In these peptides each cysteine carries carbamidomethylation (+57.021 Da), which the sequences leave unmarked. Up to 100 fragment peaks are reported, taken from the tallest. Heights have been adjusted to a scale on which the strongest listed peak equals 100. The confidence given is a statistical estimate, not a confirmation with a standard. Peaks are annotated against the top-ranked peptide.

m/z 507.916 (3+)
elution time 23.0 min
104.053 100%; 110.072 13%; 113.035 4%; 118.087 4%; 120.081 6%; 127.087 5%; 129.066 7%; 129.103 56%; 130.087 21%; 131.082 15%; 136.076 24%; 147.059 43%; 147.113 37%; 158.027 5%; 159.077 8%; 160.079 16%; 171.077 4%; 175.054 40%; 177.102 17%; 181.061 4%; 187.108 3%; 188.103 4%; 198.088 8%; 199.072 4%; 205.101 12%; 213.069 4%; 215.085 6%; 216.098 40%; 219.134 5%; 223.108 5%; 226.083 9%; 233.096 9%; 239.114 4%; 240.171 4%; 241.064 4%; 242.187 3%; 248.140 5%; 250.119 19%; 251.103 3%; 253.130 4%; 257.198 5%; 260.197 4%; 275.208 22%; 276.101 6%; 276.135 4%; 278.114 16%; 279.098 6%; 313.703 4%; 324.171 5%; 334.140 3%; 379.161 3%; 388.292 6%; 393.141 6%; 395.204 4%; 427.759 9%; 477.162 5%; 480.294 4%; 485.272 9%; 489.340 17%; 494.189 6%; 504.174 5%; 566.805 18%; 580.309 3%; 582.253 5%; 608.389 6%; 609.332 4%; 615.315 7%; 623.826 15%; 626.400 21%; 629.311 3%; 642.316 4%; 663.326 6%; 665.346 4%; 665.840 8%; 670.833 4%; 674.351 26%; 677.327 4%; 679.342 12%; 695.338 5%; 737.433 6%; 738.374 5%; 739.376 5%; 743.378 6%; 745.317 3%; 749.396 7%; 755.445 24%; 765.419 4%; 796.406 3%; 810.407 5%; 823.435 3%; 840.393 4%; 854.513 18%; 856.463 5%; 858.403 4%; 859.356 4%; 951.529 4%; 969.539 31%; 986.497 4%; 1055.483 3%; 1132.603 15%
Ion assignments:
ion	m/z
y1 +K	147.113
y2 +K	275.208
y3 +I	388.292
y4 +T	489.340
y5 +H	626.400
y5++	313.703
y6 +E	755.445
y7 +V	854.513
y7++	427.759
y8 +D	969.539
y8++	485.272
y9 +Y	1132.603
y9++	566.805
y10++ +N	623.826
y11++ +T	674.351
b1 +(carb)-M	175.054
b2 +T	276.101
y1-H2O	129.103
y1-NH3	130.087
y2-H2O	257.198
y5-H2O	608.389
y6-H2O	737.433
y8-H2O	951.529
y10-NH3++	615.315
y11-H2O++	665.346
y11-NH3++	665.840
a1	147.059
TN-CO internal	188.103
TN-H2O internal	198.088
TN internal	216.098
HT internal	239.114
IK internal	242.187
NY-CO internal	250.119
YD-CO internal	251.103
NY internal	278.114
YD internal	279.098
TNY internal	379.161
NYD internal	393.141
HTIK internal	480.294
TNYD internal	494.189
immonium M	104.053
immonium H	110.072
immonium Y	136.076
Possible identities: {"(carb)-MTNYDVEHTIKK": "99%"}
Modifications: carbamylation on the N-terminus
Matched intensity: 70%
Cleavages seen: 11 of 11
Protein match: Annexin A6 (ANXA6, P08133)
Taxon: Homo sapiens
Order taken from the database: none

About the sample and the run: Species sampled: Homo sapiens. Conditions of this sample: clinical group: histologically normal; time: adult; material: monocytes; extract: basic reversed-phase peptide fractionation; method: basic reversed-phase fractionation, LTQ Orbitrap Velos; fraction: 18. Digest: trypsin. Frag. method: HCD.